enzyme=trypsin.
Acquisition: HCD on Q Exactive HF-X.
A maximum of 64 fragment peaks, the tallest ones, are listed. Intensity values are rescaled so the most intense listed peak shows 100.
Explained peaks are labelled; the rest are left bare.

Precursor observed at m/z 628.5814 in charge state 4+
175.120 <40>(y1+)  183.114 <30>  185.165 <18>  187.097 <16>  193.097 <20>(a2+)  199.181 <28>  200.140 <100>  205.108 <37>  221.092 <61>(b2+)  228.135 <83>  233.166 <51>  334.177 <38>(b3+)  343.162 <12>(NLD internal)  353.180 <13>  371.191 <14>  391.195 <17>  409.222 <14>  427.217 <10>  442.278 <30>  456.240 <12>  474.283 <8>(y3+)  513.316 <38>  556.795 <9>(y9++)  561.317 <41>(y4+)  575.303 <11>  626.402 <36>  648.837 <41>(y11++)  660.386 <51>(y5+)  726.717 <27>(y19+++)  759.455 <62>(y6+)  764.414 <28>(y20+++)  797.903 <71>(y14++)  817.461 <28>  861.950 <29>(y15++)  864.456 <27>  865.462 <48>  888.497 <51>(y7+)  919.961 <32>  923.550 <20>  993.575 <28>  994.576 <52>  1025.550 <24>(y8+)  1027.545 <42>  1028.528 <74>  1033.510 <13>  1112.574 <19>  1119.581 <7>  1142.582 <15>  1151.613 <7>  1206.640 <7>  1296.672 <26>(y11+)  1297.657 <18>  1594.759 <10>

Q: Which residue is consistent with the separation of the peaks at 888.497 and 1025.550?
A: Measured gap 137.053 versus residue mass 137.059: a match to histidine (H).

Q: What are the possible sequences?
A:
1) YGIINLDKPSNPSSHEVVSWIR: confident

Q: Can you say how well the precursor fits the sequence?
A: theoretical_mz=628.5802; error=+1.9 ppm.

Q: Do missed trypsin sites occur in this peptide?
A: Zero.

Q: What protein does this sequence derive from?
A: H/ACA ribonucleoprotein complex subunit 4, putative (PF3D7_1417500, Q8ILS0), residues 61 to 82.